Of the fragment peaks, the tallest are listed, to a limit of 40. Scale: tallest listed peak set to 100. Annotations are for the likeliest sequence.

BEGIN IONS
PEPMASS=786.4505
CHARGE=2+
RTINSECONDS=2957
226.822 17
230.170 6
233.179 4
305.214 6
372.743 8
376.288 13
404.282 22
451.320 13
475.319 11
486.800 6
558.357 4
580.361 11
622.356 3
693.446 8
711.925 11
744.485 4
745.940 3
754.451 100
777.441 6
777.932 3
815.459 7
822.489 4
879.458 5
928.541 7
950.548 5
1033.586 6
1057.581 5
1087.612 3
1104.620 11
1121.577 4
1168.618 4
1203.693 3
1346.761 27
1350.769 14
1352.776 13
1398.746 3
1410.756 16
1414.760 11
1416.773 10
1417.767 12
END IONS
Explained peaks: 451.320 is y1 +K(tmtpro); 580.361 is y2 +E; 693.446 is y3 +I; 822.489 is y4 +E; 950.548 is y5 +Q; 1168.618 is y7 +AM(ox); 404.282 is b1 +(tmtpro)-V; 475.319 is b2 +A; 622.356 is b3 +M(ox); 879.458 is b5 +QE; 1121.577 is b7 +IE; 1033.586 is y6-64; 1104.620 is y7-64; 558.357 is b3-64; 815.459 is b5-64; 928.541 is b6-64; 1057.581 is b7-64; 376.288 is a1; 754.451 is p-64(2+); 777.441 is p-18(2+); 777.932 is p-17(2+); 305.214 is cleaved tag
Ranked matches:
1) (tmtpro)-VAM(ox)QEIEK(tmtpro) (0.99)
Elemental formula: C56[13C]14H120N12[15N]4O21S
Calculated monoisotopic mass: 1570.8886 Da
Error: -1.4 ppm
Protein match: Cytochrome-c oxidase fixP chain (fixP, Q6MK03)
Precursor neutral mass: 1570.886 Da

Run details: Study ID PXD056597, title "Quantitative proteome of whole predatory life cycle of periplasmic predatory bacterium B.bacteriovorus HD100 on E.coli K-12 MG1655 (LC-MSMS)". The sample derives from Bdellovibrio bacteriovorus HD100. Conditions of this sample: strain: HD100 and K-12 MG1655; material: cell pellet; genotype: wild type; medium: Ca/HEPES buffer. Enzyme used for proteolysis: trypsin. MS instrument: Orbitrap Fusion Lumos.